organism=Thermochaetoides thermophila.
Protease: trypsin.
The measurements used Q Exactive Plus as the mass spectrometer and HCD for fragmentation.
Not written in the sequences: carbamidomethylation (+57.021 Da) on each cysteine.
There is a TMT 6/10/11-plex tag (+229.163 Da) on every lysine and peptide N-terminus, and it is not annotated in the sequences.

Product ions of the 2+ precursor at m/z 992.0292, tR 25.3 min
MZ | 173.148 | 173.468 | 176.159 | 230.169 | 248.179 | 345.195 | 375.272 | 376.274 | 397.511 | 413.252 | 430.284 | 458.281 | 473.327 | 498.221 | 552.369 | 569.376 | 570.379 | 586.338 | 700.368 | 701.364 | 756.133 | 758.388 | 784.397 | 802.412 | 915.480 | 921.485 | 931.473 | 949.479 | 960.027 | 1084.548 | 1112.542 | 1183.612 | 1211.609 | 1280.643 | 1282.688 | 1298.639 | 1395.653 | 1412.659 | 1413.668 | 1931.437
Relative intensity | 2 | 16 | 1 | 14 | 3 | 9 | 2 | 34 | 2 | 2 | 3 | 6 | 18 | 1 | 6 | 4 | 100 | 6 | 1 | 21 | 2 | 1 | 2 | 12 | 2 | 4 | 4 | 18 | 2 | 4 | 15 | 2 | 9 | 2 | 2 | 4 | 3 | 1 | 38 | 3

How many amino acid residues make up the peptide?
The peptide has 13 residues.

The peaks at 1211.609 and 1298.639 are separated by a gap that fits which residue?
That is a gap of 87.030, so it matches serine (S) (residue mass 87.032).

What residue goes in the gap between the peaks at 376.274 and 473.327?
Delta = 97.053; match: proline (P) (residue mass 97.053).

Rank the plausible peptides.
DLQDTFYVSDPPK
Assignment confidence: 99%

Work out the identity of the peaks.
mz,ion
230.169,cleaved tag
345.195,b1
376.274,y1
430.284,a2
458.281,b2
473.327,y2
552.369,y3-H2O
570.379,y3
586.338,b3
701.364,b4
784.397,b5-H2O
802.412,b5
921.485,a6
931.473,b6-H2O
949.479,b6
1084.548,a7
1112.542,b7
1183.612,a8
1211.609,b8
1282.688,y9
1298.639,b9
1395.653,b10-H2O
1413.668,b10

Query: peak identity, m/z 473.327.
m/z 473.327, ion y2, the last 2 residues (PK), charge 1+.

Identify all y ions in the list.
y1, y2, y3 and y9.

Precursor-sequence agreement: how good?
The theoretical value, m/z 992.0274, yields a relative error of +1.8 ppm.

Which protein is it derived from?
Phenylalanine--tRNA ligase alpha subunit (CTHT_0027130, G0S6W7, Chaetomium thermophilum), residues 252 to 264.